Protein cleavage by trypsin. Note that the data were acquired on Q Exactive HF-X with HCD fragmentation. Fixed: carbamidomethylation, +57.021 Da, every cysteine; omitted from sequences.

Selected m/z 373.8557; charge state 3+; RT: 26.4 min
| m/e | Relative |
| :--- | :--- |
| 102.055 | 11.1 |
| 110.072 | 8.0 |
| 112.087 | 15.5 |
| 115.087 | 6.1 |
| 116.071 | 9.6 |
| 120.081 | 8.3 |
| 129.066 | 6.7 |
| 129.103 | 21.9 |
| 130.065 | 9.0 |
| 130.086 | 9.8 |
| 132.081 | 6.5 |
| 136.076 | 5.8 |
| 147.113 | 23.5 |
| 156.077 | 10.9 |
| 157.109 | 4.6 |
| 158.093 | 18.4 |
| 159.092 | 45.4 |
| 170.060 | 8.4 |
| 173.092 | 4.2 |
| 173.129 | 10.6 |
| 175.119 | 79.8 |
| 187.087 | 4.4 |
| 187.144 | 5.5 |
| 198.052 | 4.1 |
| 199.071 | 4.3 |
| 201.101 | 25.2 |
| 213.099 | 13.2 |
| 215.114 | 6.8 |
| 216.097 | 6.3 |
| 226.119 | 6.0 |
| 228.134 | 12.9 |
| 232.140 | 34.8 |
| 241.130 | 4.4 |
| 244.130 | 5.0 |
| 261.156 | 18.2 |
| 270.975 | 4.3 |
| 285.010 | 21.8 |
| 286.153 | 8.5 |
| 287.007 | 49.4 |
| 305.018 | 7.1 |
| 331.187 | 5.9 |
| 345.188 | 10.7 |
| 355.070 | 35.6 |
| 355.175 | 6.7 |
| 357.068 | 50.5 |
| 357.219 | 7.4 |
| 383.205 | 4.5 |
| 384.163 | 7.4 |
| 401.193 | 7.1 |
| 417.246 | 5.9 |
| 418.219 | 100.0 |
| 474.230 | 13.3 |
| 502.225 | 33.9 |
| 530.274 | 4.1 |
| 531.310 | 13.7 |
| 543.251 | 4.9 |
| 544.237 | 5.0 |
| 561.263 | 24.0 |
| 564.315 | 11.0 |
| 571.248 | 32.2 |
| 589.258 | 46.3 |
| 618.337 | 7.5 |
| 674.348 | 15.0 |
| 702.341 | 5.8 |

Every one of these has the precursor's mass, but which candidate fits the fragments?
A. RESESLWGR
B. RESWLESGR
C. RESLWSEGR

Choose A, RESESLWGR.

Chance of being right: 99%
What each peak is: 102.055 is immonium E | 112.087 is immonium R-NH3 | 157.109 is y1-H2O | 158.093 is y1-NH3 | 159.092 is immonium W | 175.119 is y1 | 201.101 is y3-NH3++ | 215.114 is y2-NH3 | 232.140 is y2 | 286.153 is b2 | 345.188 is a3 | 355.175 is b3-H2O | 401.193 is y3-NH3 | 418.219 is y3 | 474.230 is a4 | 502.225 is b4 | 561.263 is a5 | 571.248 is b5-H2O | 589.258 is b5 | 618.337 is y5 | 674.348 is a6 | 702.341 is b6